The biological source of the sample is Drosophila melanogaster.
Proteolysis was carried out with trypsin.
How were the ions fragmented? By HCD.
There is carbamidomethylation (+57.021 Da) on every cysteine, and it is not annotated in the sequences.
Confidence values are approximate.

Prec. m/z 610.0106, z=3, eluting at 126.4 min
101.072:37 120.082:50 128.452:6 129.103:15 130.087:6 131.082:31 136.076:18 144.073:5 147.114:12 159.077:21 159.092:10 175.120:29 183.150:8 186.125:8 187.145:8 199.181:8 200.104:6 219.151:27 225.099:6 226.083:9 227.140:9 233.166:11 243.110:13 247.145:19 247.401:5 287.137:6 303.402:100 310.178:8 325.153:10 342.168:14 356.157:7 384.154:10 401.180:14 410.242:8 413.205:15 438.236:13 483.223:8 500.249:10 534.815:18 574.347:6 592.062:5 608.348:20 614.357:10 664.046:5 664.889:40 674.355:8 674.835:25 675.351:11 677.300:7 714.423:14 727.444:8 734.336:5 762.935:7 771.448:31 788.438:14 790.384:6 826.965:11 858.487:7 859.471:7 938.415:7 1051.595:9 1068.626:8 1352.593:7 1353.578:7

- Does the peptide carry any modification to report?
  No, none to report.

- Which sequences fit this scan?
  SAQNVIFPILVAERDR
Probability: 0.99
Runners-up: none close

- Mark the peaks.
  * 101.072 = immonium Q
* 120.082 = immonium F
* 131.082 = a2
* 159.077 = b2
* 175.120 = y1
* 287.137 = b3
* 384.154 = b4-17
* 401.180 = b4
* 483.223 = b5-17
* 500.249 = b5
* 534.815 = y9^2
* 608.348 = y10^2
* 664.889 = y11^2
* 714.423 = y12^2
* 762.935 = y13-17^2
* 771.448 = y13^2
* 826.965 = y14-17^2
* 858.487 = y7
* 1051.595 = y9-17
* 1068.626 = y9

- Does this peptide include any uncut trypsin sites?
  The count is 1, after R14.

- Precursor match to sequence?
  The error is +5.3 ppm, given a calculated m/z of 610.0074.